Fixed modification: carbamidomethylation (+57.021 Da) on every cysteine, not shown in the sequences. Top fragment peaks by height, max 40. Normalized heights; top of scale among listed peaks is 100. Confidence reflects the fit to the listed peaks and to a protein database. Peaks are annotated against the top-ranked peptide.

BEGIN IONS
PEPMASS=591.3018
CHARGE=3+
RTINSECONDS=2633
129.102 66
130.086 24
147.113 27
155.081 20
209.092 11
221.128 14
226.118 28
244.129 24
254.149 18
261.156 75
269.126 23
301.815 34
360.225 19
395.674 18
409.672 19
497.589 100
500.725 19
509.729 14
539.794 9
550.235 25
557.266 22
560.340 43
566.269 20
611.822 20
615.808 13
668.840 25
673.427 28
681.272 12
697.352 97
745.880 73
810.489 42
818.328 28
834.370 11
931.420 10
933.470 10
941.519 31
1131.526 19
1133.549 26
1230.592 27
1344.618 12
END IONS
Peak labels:
mz,ion
129.10,y1-H2O
130.09,y1-NH3
147.11,y1
155.08,int PG
244.13,y2-NH3
254.15,a3
261.16,y2
269.13,int PGN
360.23,y3
497.59,y14 3+
539.79,y9 2+
550.24,b11 2+
560.34,y5
611.82,y11 2+
668.84,y12 2+
673.43,y6
697.35,y13 2+
745.88,y14 2+
810.49,y7
941.52,y8
Peptide candidates:
- [Gln->pyro-Glu]-QGLPGNSGHMHISLVNK	99%
Bonds covered: 12 of 16
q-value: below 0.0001
Source protein: Glutamine synthetase (SMACR_05987, A0A8S8ZW67)
Protein positions: 246-262
Protein's organism: Sordaria macrospora
Measured neutral mass: 1770.884 Da
Order not fixed by the main ion series: Q1-L3, S7-G8, S13-L14

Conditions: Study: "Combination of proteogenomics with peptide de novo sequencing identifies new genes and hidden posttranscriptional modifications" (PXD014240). The sample is from Sordaria macrospora. Recorded for this sample: strain: R19027 (wild type); genotype: wild type; genome: PRJNA391581; material: mycelium; time: 7 days; medium: BMM liquid medium; method: trypsin digestion, pH 8. The proteins were cleaved with trypsin.